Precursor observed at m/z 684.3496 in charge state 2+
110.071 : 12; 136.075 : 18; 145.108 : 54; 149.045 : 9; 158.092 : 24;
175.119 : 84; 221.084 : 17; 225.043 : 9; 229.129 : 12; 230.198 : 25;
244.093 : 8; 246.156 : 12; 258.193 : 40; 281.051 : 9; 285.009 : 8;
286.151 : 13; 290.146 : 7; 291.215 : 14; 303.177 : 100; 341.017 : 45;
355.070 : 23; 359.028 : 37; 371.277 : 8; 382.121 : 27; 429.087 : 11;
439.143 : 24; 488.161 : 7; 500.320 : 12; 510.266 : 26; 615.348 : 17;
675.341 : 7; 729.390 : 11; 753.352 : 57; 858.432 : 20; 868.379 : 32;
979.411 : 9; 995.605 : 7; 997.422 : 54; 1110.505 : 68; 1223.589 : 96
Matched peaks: 175.119 [y1 +R] | 246.156 [y2 +A] | 510.266 [y4 +YT] | 753.352 [y6 +NE] | 868.379 [y7 +D] | 997.422 [y8 +E] | 1110.505 [y9 +I] | 258.193 [b1 +(+144.10)-L] | 371.277 [b2 +I] | 500.320 [b3 +E] | 615.348 [b4 +D] | 729.390 [b5 +N] | 858.432 [b6 +E] | 158.092 [y1-17] | 229.129 [y2-17] | 979.411 [y8-18] | 230.198 [a1] | 675.341 [p-18(2+)] | 244.093 [int(NE)] | 488.161 [int(EDNE)] | 136.075 [Y immonium] | 145.108 [cleaved tag]
Matches:
1) (+144.10)-LIEDNEYTAR, probability 0.85
2) (+144.10)-IIEDNEYTAR, probability 0.10
Mods: an iTRAQ 4-plex tag on the N-terminus
Calculated monoisotopic mass: 1366.6850 Da
Precursor error: -0.3 ppm
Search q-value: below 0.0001
Neutral mass: 1366.685 Da

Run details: Organism of origin: Mus musculus. Sample details: material: sperm; itraq mix: Cmtm4 knockout and wild type. enzyme=trypsin. Instrument for these spectra: Q Exactive.